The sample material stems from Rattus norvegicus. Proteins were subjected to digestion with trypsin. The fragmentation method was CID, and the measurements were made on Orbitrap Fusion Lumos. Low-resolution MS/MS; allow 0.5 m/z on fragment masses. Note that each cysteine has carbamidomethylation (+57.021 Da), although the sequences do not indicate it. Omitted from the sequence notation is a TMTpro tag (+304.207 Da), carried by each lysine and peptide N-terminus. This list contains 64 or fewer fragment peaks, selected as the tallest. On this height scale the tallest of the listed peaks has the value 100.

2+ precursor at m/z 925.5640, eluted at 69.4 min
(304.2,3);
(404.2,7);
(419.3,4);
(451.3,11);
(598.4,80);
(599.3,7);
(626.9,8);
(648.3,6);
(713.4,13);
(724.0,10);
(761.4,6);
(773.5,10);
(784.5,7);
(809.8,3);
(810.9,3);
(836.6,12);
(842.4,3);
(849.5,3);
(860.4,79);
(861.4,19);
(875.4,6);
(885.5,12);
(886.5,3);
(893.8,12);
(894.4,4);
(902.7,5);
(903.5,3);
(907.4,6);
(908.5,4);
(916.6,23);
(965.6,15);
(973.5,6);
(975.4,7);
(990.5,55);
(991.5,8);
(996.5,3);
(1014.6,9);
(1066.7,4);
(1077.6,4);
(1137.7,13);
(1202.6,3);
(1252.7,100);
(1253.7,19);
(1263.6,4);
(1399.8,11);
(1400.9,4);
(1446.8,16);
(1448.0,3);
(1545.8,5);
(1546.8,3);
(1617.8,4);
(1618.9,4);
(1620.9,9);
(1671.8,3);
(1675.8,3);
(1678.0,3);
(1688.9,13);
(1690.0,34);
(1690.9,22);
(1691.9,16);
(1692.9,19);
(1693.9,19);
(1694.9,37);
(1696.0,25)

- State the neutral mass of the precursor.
  1849.113 Da, found by subtracting 1.00728 from the m/z and multiplying the difference by 2.

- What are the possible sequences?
  #1 VKETADFK - very high

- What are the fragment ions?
  451.3 y1 | 598.4 y2 | 713.4 y3 | 784.5 y4 | 885.5 y5 | 1014.6 y6 | 1446.8 y7 | 724.0 y7²⁺ | 404.2 b1 | 836.6 b2 | 965.6 b3 | 1066.7 b4 | 1137.7 b5 | 1252.7 b6 | 626.9 b6²⁺ | 1399.8 b7 | 996.5 y6-H2O | 916.6 parent-H2O²⁺ | 599.3 y2 M+1 | 886.5 y5 M+1 | 1253.7 b6 M+1 | 1400.9 b7 M+1 | 1448.0 y7 M+1

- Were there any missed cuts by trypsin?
  The chain stayed uncut after K2, which makes 1.

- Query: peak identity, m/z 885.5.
  The signal at m/z 885.5 corresponds to y5, namely the last 5 residues (TADFK), charge 1+.